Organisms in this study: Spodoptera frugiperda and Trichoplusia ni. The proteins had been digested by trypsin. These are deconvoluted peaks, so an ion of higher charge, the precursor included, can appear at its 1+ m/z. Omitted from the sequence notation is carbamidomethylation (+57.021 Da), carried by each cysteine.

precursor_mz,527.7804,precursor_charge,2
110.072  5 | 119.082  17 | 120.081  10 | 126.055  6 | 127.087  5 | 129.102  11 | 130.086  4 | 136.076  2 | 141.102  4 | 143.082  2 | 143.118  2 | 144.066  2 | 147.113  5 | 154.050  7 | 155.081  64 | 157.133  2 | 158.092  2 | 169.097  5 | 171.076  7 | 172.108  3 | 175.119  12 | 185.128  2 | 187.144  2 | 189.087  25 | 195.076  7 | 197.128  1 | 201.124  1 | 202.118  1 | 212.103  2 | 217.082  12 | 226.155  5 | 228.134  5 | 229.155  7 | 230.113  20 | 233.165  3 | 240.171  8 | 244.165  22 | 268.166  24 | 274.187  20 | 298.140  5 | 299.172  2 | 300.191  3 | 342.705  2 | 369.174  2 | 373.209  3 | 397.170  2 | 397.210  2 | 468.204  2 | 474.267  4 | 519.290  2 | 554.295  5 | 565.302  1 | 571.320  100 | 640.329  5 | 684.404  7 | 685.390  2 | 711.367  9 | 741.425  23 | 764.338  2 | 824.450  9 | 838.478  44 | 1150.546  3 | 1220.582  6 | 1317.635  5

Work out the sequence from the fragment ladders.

The precursor, m/z 527.7804 with charge state 2+, has neutral mass 1053.546 Da.

y series, reading in from the C-terminus, initial value water plus a proton (19.018):
y1 175.119: +156.101 = R
y2 274.187: +99.068 = V
y4 474.267: +200.080 = a gap that could be A + E
y5 571.320: +97.053 = P
y6 684.404: +113.084 = L/I
y7 741.425: +57.021 = G
y8 838.478: +97.053 = P
Mass difference, last y ion to MH+: 216.08 = a gap that could be D + T, or E + S

These steps get as far as {216.08}PGLP{200.080}VR, leaving the gaps open. Any L could be I.

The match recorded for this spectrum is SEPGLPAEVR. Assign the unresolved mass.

216.08: SE, 216.075 by calculation
200.080: AE, 200.080 by calculation
The peptide's calculated mass is 1053.545 Da.

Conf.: very strong, 99%
Identified fragments: 127.087 = internal PG-CO; 141.102 = internal PA-CO; 155.081 = internal PG; 158.092 = y1-NH3; 169.097 = internal PA; 175.119 = y1; 189.087 = a2; 217.082 = b2; 268.166 = internal PGL; 274.187 = y2; 298.140 = internal PAE; 342.705 = y6²⁺; 397.210 = internal EPGL; 474.267 = y4; 554.295 = y5-NH3; 565.302 = internal PGLPAE; 571.320 = y5; 684.404 = y6; 741.425 = y7; 838.478 = y8